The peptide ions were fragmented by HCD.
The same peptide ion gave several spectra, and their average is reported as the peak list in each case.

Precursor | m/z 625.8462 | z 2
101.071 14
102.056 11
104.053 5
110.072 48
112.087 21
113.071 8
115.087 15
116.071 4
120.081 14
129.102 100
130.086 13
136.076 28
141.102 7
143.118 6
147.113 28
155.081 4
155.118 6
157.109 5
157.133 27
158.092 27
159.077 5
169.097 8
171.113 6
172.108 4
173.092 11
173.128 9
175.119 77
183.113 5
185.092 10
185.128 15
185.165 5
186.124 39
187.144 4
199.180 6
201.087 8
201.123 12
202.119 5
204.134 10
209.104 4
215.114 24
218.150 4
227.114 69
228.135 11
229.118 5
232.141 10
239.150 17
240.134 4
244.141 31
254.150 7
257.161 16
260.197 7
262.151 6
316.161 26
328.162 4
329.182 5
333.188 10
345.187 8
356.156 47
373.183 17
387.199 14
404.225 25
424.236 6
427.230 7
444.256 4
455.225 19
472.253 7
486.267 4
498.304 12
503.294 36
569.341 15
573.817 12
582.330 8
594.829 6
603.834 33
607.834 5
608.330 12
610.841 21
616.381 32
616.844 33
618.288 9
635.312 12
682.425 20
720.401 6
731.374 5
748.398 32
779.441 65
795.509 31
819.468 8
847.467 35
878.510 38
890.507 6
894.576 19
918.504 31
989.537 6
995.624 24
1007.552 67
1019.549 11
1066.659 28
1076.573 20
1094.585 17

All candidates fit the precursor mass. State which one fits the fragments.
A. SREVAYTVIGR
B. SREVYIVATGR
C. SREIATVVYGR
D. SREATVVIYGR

B = SREVYIVATGR. Matched b and y fragment ions: 11 for A, 20 for B, 10 for C and 10 for D.

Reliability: 99%
Ions assigned:
imm. E: 102.06
imm. R-NH3: 112.09
imm. Y: 136.08
int. VA-CO: 143.12
int. AT-H2O: 155.08
y1-H2O: 157.11
y1-NH3: 158.09
int. TG: 159.08
int. VA: 171.11
int. AT: 173.09
y1: 175.12
int. EV-CO: 201.12
y2-NH3: 215.11
b2-NH3: 227.11
int. EV: 229.12
y2: 232.14
b2: 244.14
y3-NH3: 316.16
int. VATG: 329.18
y3: 333.19
a3: 345.19
b3-NH3: 356.16
b3: 373.18
y4-NH3: 387.20
y4: 404.23
b7 2+: 424.24
a4: 444.26
b4-NH3: 455.23
b4: 472.25
y5-NH3: 486.27
y5: 503.29
y10-NH3 2+: 573.82
y10 2+: 582.33
y6: 616.38
parent-H2O 2+: 616.84
b5-NH3: 618.29
b5: 635.31
a6: 720.40
b6-NH3: 731.37
b6: 748.40
y7: 779.44
a7: 819.47
b7: 847.47
y8: 878.51
a8: 890.51
b8: 918.50
y9-H2O: 989.54
y9: 1007.55
b9: 1019.55
b10: 1076.57